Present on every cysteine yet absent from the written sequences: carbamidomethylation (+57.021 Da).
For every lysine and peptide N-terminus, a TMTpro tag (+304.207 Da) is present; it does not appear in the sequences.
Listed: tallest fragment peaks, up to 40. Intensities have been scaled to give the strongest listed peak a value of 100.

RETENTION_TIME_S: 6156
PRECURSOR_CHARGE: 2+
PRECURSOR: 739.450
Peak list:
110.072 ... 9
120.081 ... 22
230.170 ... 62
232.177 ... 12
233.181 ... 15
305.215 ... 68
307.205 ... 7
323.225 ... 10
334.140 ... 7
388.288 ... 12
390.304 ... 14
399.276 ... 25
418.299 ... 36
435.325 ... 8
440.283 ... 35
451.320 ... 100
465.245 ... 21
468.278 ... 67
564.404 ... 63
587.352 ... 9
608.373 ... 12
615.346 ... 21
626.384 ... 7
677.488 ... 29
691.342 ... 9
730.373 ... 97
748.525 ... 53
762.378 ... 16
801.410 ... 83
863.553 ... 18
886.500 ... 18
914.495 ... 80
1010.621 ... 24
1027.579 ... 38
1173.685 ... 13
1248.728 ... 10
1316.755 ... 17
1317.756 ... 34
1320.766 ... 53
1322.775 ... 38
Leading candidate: YFDALLK
Probability: 99%
Alternatives: none in contention
Formula: C59[13C]14H114N10[15N]4O17
Calculated mass: 1476.8837 Da
Cleavages seen: 6 of 6
Source protein: Ras GTPase-activating-like protein IQGAP3 (IQGAP3, Q86VI3)
Protein positions: 484-490
Residues whose order the peaks leave open: none
What each peak is:
mz,ion
120.081,immonium F
305.215,cleaved tag
334.140,internal FDA
440.283,a1
451.320,y1
468.278,b1
564.404,y2
587.352,a2
615.346,b2
677.488,y3
730.373,b3
748.525,y4
801.410,b4
863.553,y5
886.500,a5
914.495,b5
1010.621,y6
1027.579,b6

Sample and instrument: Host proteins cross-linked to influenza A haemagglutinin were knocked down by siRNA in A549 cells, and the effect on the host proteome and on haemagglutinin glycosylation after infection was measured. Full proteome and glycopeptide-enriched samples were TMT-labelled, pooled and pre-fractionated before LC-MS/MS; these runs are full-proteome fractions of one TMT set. Sample conditions: organism: Homo sapiens; influenza A virus; strain: A549; material: cells; fraction: F13. The peptides result from digestion with trypsin. Precursor fragmentation: HCD.